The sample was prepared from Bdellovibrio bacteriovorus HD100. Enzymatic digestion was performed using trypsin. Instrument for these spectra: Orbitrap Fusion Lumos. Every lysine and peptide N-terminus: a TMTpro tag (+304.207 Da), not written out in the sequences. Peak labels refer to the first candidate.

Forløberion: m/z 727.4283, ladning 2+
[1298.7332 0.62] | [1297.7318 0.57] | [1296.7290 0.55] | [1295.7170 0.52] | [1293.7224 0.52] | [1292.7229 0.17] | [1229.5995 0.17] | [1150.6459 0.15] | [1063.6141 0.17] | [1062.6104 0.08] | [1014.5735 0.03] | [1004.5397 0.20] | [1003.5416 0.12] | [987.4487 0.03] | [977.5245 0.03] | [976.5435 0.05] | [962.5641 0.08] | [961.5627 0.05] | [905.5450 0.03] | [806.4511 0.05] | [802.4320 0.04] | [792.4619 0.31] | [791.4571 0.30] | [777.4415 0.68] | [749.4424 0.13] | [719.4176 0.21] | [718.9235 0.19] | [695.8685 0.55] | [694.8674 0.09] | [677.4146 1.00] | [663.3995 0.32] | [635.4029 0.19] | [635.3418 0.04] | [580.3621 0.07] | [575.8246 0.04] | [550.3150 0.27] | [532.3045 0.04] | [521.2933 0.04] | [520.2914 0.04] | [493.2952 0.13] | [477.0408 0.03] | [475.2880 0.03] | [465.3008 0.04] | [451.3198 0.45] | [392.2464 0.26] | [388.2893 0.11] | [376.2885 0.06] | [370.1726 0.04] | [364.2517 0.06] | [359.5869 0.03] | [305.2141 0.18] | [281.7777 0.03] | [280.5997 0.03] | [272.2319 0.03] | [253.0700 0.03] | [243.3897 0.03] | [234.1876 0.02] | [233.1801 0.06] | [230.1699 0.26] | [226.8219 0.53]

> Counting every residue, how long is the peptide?
Number of residues: 8.

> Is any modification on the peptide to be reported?
No, none.

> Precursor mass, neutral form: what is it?
Result 1452.842 Da; calc: (m/z − 1.00728) × 2.

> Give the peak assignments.
whole tag at 305.2141; a_1 at 364.2517; b_1 at 392.2464; y_1 at 451.3198; a_2 at 465.3008; b_2-H2O at 475.2880; b_2 at 493.2952; b_3-H2O at 532.3045; b_3 at 550.3150; y_2 at 580.3621; a_4 at 635.4029; b_4 at 663.3995; y_3 at 677.4146; a_5 at 749.4424; b_5 at 777.4415; y_4 at 791.4571; y_4 M+1 at 792.4619; y_6 at 961.5627; b_7 at 1003.5416; y_7 at 1062.6104

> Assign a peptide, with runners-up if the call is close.
STGINPEK
Estimated confidence: 99%
Close rivals: -

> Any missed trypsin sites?
No missed sites.

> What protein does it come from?
Uncharacterized protein (Bd2498, Q6MKA8), residues 141 to 148.